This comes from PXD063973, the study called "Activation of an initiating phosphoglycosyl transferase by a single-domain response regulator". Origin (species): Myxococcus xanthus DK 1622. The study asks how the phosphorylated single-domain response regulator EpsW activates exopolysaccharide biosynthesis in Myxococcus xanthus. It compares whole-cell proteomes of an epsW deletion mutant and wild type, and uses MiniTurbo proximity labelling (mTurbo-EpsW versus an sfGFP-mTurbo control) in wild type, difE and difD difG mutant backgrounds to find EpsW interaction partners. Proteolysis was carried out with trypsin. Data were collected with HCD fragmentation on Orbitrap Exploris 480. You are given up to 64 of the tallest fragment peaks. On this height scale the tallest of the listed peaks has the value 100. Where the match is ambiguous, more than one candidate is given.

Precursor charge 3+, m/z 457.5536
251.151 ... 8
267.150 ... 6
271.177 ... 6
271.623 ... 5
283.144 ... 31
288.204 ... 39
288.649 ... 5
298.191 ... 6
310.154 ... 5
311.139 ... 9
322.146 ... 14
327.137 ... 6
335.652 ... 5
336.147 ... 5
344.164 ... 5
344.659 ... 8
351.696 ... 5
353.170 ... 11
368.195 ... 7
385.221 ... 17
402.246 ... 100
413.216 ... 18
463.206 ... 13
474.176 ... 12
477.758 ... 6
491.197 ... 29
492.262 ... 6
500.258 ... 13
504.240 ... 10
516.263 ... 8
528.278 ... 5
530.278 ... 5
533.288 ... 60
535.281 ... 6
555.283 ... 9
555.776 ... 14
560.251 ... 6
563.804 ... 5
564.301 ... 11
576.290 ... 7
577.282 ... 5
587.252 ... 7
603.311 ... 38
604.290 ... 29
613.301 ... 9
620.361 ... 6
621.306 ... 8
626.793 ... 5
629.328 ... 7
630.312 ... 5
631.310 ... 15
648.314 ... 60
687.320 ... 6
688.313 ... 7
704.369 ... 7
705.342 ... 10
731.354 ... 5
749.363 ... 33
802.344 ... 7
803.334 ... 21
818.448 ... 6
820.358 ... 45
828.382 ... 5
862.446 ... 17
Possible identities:
1) ENQHLTDMNLR	high, 99%
Chemical formula: C55H91N19O20S; Calculated mass: 1369.6408 Da; Error: -1.4 ppm; Matched intensity: 57%; Bonds covered: 8 of 10; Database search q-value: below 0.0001; Observed mass: 1369.639 Da
Ions assigned: 251.151: int HL, 267.150: y4 2+, 271.177: y2-NH3, 288.204: y2, 353.170: b6-H2O 2+, 385.221: y3-NH3, 402.246: y3, 491.197: b4-H2O, 500.258: y8 2+, 516.263: y4-NH3, 533.288: y4, 555.283: y9-H2O 2+, 555.776: y9-NH3 2+, 604.290: b5-H2O, 621.306: y10 2+, 648.314: y5, 731.354: y6-H2O, 749.363: y6, 820.358: b7-H2O, 862.446: y7